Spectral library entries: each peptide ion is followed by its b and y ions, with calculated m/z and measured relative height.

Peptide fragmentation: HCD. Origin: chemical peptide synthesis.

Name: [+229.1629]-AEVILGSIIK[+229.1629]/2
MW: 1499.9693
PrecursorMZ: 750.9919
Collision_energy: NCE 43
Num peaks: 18
301.207 28 b1
376.276 55 y1
430.250 100 b2
489.360 29 y2
529.318 82 b3
602.444 8 y3
642.402 54 b4
689.476 9 y4
746.497 25 y5
755.486 19 b5
812.508 13 b6
859.581 17 y6
899.540 15 b7
972.665 8 y7
1012.624 3 b8
1071.734 4 y8
1125.708 3 b9
1200.776 3 y9

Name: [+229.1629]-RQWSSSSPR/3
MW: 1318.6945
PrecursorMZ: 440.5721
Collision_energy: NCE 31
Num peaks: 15
175.119 98 y1
193.639 11 b1^2
257.669 13 b2^2
272.172 14 y2
350.708 10 b3^2
359.204 25 y3
386.271 13 b1
394.224 17 b4^2
437.740 8 b5^2
446.236 41 y4
481.256 26 b6^2
524.772 100 b7^2
533.268 68 y5
620.300 60 y6
806.379 20 y7

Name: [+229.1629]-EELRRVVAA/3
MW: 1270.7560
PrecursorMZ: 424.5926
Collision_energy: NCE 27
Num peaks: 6
161.092 5 y2
359.213 5 b1
379.224 1 b4^2
392.761 100 y7^2
457.283 4 y8^2
488.255 25 b2

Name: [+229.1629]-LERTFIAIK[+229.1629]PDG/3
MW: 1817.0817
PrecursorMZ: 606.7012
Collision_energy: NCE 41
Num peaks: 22
191.066 5 y2
288.119 100 y3
314.703 32 b3^2
343.254 24 b1
365.226 14 b4^2
438.761 15 b5^2
472.297 19 b2
495.303 21 b6^2
530.821 50 b7^2
587.363 27 b8^2
628.398 3 b3
645.377 38 y4
729.446 2 b4
758.461 17 y5
765.992 5 b9^2
829.498 21 y6
876.514 4 b5
942.582 5 y7
989.598 6 b6
1060.635 15 b7
1089.651 2 y8
1173.719 12 b8

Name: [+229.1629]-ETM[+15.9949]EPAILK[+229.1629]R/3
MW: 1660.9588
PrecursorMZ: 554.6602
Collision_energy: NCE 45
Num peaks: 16
175.119 67 y1
266.692 4 y2^2
323.234 5 y3^2
359.213 36 b1
415.295 2 y5^2
460.260 34 b2
463.821 100 y6^2
528.342 7 y7^2
532.377 6 y2
607.296 8 b3
645.461 9 y3
736.339 11 b4
758.545 7 y4
829.582 8 y5
904.428 4 b6
926.635 38 y6

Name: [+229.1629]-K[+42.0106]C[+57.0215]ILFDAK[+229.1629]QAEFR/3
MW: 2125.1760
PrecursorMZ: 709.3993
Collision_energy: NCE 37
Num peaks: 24
175.119 34 y1
322.187 66 y2
400.276 28 b1
504.295 4 y6^2
522.267 6 y4
539.814 100 y7^2
560.306 24 b2
597.327 4 y8^2
650.326 6 y5
670.862 5 y9^2
673.390 25 b3
727.404 7 y10^2
738.936 18 b8^2
783.946 7 y11^2
786.474 21 b4
802.965 12 b9^2
838.484 12 b10^2
863.961 25 y12^2
903.005 36 b11^2
933.543 7 b5
976.539 19 b12^2
1048.570 33 b6
1078.621 8 y7
1193.648 7 y8

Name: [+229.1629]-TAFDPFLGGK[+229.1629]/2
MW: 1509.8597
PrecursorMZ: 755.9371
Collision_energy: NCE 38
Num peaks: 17
331.218 27 b1
376.276 11 y1
402.255 29 b2
433.297 13 y2
490.319 36 y3
549.323 14 b3
603.403 16 y4
664.350 100 b4
750.471 5 y5
761.403 2 b5
847.524 71 y6
908.472 6 b6
962.551 5 y7
1021.556 4 b7
1078.577 2 b8
1109.619 4 y8
1180.656 3 y9

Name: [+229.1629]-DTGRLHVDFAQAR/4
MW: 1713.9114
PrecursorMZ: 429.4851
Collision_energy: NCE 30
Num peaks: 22
175.119 7 y1
223.130 1 y4^2
246.156 11 y2
296.664 2 y5^2
303.842 9 b6^3
330.187 6 b4^2
336.864 2 b7^3
345.197 11 b1
374.215 31 y3
375.207 100 b8^3
386.729 5 b5^2
424.230 6 b9^3
445.252 27 y4
447.909 3 b10^3
455.259 84 b6^2
457.581 5 y12^3
504.793 5 b7^2
562.307 46 b8^2
592.320 16 y5
635.841 9 b9^2
671.359 3 b10^2
707.347 10 y6

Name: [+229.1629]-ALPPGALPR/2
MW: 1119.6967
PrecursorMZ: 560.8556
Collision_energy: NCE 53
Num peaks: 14
175.119 28 y1
272.172 23 y2
301.207 100 b1
354.214 1 y7^2
385.256 1 y3
414.291 70 b2
456.293 3 y4
511.344 3 b3
513.314 5 y5
610.367 8 y6
665.418 8 b5
707.420 7 y7
736.456 1 b6
820.504 1 y8

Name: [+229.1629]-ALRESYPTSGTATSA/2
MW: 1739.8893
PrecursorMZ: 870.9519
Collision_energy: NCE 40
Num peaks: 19
177.087 53 y2
278.135 8 y3
301.207 28 b1
414.291 10 b2
523.795 31 b7^2
570.393 7 b3
574.319 44 b8^2
617.835 39 b9^2
646.346 100 b10^2
696.870 77 b11^2
699.435 8 b4
732.388 22 b12^2
782.912 5 b13^2
786.467 15 b5
949.530 37 b6
1147.631 7 b8
1234.663 8 b9
1291.684 16 b10
1392.732 12 b11